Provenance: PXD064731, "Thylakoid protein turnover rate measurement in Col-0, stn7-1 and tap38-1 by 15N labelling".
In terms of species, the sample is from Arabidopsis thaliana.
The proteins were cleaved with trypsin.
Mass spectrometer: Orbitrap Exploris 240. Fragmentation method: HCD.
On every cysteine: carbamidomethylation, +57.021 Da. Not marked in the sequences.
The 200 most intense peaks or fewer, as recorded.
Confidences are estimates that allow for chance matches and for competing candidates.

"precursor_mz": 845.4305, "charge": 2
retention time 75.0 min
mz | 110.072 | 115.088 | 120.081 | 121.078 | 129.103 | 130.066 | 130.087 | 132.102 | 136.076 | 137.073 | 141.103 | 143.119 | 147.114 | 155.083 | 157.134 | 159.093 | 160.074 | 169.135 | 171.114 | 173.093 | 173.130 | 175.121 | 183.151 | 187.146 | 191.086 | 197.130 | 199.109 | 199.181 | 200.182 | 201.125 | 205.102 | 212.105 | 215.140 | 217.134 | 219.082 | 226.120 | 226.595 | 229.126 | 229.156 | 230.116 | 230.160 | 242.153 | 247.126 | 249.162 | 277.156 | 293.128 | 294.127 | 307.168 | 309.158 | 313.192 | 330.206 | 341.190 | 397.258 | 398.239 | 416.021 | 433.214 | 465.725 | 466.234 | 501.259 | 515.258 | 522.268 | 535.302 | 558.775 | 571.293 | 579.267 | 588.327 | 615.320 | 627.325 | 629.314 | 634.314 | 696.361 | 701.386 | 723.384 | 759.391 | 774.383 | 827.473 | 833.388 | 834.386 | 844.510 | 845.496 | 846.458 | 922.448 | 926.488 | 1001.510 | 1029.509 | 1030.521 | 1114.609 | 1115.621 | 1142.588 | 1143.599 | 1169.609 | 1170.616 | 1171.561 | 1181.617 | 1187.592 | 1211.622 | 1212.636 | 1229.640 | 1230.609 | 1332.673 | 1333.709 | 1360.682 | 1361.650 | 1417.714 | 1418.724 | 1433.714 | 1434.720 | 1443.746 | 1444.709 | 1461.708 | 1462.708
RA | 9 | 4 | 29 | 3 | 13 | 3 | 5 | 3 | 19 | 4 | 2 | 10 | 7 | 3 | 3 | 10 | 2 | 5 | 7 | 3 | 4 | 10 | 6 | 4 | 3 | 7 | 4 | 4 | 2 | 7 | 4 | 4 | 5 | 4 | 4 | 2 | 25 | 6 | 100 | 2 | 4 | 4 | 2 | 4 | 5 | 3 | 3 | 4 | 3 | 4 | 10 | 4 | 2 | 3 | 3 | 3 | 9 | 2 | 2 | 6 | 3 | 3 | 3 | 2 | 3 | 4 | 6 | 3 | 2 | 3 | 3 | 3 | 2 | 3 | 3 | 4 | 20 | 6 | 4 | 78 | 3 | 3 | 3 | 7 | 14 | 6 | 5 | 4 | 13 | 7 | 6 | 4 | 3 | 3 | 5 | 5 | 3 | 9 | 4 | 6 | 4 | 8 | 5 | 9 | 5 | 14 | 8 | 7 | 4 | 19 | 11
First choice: GIDRDFEPVLSMTPL - 99%
Modified residues: none | Elemental formula: C75H120N18O24S | Explained intensity: 48% | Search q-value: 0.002 | Source protein: Photosystem II CP43 reaction center protein (psbC, P56778) | Protein's organism: Arabidopsis thaliana | Order not shown by the fragments: G1-I2, D3-E7
Peak identities: 132.102 y1 | 229.156 y2 | 330.206 y3 | 171.114 b2 | 833.388 b7 | 465.725 b8^2 | 1029.509 b9 | 515.258 b9^2 | 1142.588 b10 | 1229.640 b11 | 615.320 b11^2 | 1360.682 b12 | 1461.708 b13 | 1230.609 y11-H2O | 1211.622 b11-H2O | 1444.709 b13-NH3 | 143.119 a2 | 1001.510 a9 | 1332.673 a12 | 1433.714 a13 | 169.135 int PV-CO | 173.130 int LS-CO | 191.086 int SM-CO | 197.130 int PV | 199.109 int TP | 201.125 int LS | 219.082 int SM | 433.214 int LSMT | 120.081 Imm-F | 230.160 y2 iso1 | 834.386 b7 iso1 | 1030.521 b9 iso1 | 1143.599 b10 iso1 | 1212.636 b11-H2O iso1 | 1434.720 a13 iso1 | 1462.708 b13 iso1